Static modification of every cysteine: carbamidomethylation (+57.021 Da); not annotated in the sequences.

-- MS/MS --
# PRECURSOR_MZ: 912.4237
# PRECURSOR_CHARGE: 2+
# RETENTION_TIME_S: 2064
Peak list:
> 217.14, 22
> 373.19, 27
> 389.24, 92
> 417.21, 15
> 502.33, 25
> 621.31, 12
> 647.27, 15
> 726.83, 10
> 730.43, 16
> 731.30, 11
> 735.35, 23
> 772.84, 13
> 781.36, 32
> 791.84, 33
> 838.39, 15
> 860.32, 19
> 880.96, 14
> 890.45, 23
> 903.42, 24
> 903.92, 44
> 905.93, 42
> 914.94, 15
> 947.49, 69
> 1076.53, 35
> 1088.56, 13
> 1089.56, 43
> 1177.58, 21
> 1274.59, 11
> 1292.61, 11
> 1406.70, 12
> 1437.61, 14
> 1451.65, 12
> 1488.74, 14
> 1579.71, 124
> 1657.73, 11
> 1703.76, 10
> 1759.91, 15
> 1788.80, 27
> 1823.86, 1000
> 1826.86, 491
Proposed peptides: {"MLQCNTEGCDLILEK": "confident"}
Mods: only the fixed ones
Chemical formula: C74H126N20O27S3
Mass error: +3.6 ppm
Intensity explained: 24%
Stretches of unproven order: M1-L2, C4-N5, G8-C9, D10-L11, L13-K15
Peak assignments: 373.19 b3; 389.24 y3; 502.33 y4; 647.27 b5; 730.43 y6; 731.30 b6-NH3; 781.36 y13-H2O 2+; 838.39 y14-NH3 2+; 860.32 b7-NH3; 903.42 prec-H2O 2+; 903.92 prec-H2O 2+ 13C; 947.49 y8; 1076.53 y9; 1177.58 y10; 1274.59 y11-NH3; 1451.65 y12; 1579.71 y13
Another precursor seems to contribute: IGVM(ox)FGNPETTTGGNALK [z=2] - 417.21 b4; 621.31 b6; 735.35 b7; 1088.56 y11; 1406.70 y14

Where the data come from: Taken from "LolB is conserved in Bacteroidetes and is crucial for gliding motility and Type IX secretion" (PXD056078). The analysed material came from Flavobacterium johnsoniae. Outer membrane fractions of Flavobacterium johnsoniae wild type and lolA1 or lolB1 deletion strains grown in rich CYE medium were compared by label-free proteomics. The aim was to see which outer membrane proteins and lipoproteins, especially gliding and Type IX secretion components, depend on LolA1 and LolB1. Proteins were subjected to digestion with trypsin. Which instrument? timsTOF Pro.